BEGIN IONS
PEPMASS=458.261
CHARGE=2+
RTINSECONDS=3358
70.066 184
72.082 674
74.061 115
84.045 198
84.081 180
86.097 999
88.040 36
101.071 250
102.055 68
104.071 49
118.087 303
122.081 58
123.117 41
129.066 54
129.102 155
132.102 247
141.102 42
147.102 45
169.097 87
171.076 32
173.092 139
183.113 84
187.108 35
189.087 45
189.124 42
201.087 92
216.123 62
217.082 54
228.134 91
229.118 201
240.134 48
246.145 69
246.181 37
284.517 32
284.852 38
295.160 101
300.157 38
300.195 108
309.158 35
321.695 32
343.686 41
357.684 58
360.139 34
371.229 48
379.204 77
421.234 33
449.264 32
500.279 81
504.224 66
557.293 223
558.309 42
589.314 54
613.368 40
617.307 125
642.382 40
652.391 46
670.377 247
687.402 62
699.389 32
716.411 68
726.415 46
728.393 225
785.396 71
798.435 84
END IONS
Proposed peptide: KELEGLQV
Reliability: 98%
Modifications: none | Molecular formula: C40H70N10O14 | Explained intensity: 53% | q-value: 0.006 | Protein: Alpha-taxilin (TXLNA, P40222) | Organism: Homo sapiens | Measured neutral mass: 914.507 Da | Order not shown by the fragments: K1-L3, E4-G5
Annotated peaks: imm. V = 72.082, imm. E-H2O = 84.045, imm. K-NH3 = 84.081, imm. L/I = 86.097, imm. Q = 101.071, imm. E = 102.055, y1 = 118.087, y2-H2O = 228.134, y2-NH3 = 229.118, b2-H2O = 240.134, y2 = 246.145, internal LEG = 300.157, b3 = 371.229, b5 = 557.293, a6 = 642.382, b6 = 670.377, b7 = 798.435

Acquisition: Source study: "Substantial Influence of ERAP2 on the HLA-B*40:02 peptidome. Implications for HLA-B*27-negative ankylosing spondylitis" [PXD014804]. Taxon: Homo sapiens. Was there a digestion step? No, the peptides were measured without protease treatment. Mass spectrometer: Q Exactive. Fragmentation method: HCD.